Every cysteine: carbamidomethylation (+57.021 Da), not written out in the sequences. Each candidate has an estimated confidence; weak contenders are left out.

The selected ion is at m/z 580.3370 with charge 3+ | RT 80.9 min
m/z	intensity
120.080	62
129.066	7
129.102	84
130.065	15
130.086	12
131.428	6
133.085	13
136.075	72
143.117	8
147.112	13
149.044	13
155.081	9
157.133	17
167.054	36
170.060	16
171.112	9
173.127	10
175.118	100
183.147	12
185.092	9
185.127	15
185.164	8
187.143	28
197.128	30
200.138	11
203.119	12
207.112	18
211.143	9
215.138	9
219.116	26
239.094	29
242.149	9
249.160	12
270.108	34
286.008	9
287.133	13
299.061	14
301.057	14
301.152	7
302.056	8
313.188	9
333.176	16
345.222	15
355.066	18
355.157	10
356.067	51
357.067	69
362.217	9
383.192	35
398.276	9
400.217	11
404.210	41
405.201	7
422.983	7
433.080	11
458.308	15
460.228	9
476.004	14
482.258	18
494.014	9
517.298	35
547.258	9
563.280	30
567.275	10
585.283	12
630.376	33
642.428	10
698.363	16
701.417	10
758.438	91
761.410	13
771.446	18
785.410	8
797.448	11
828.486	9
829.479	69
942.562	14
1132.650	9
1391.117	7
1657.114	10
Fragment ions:
129.102 → y1-H2O
130.086 → y1-NH3
147.112 → y1
187.143 → a2
197.128 → b2-H2O
215.138 → b2
242.149 → internal LAG
270.108 → internal PGD
313.188 → internal LAGA
333.176 → y3
383.192 → internal PGDL
404.210 → y4
482.258 → internal PGDLV
517.298 → y5
567.275 → b6-H2O
585.283 → b6
630.376 → y6
698.363 → b7
701.417 → y7
758.438 → y8
797.448 → b8
829.479 → y9
942.562 → y10
Rank 1: ITTPGDLVLAGALLAGEK
Estimated confidence: 0.99
Mods: none; Chemical formula: C78H135N19O25; Calculated mass: 1737.9877 Da; Cleavages seen: 12 of 17; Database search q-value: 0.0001; Order taken from the database: I1-T2, T3-D6, G16-E17

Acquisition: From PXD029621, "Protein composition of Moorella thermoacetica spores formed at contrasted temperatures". Sample origin: Moorella thermoacetica ATCC 39073. Experimental condition: strain: ATCC 39073; material: spores; treatment: sporulation at 55 °C; medium: meat liver agar; extract: total spore protein extract. The protein sample was treated with trypsin for digestion. The spectra come from Exactive Plus, and fragmentation was by HCD.